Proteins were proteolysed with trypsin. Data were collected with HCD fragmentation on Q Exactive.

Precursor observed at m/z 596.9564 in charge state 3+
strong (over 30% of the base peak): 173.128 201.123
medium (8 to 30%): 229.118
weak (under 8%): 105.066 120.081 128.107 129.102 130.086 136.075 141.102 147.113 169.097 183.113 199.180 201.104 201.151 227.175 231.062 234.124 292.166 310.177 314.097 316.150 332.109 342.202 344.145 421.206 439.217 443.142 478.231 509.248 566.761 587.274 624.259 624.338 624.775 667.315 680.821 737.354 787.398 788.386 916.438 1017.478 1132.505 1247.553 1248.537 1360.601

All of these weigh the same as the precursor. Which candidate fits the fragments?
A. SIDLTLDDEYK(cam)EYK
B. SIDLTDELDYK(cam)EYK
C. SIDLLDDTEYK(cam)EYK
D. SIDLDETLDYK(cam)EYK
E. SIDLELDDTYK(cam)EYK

Option C: SIDLLDDTEYK(cam)EYK.

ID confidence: 90%
Peak annotations: 129.102 is y1-H2O; 130.086 is y1-NH3; 136.075 is immonium Y; 147.113 is y1; 173.128 is a2; 183.113 is b2-H2O; 199.180 is LL-CO internal; 201.123 is b2; 227.175 is LL internal; 229.118 is ID internal; 231.062 is DD internal; 292.166 is y2-H2O; 310.177 is y2; 314.097 is DDT-H2O internal; 316.150 is b3; 332.109 is DDT internal; 342.202 is IDL internal; 344.145 is LDD internal; 421.206 is y3-H2O; 439.217 is y3; 478.231 is EYK(cam) internal; 509.248 is y7++; 566.761 is y8++; 624.338 is y4; 667.315 is b11-NH3++; 680.821 is y10++; 737.354 is y11++; 787.398 is y5; 916.438 is y6; 1017.478 is y7; 1132.505 is y8; 1247.553 is y9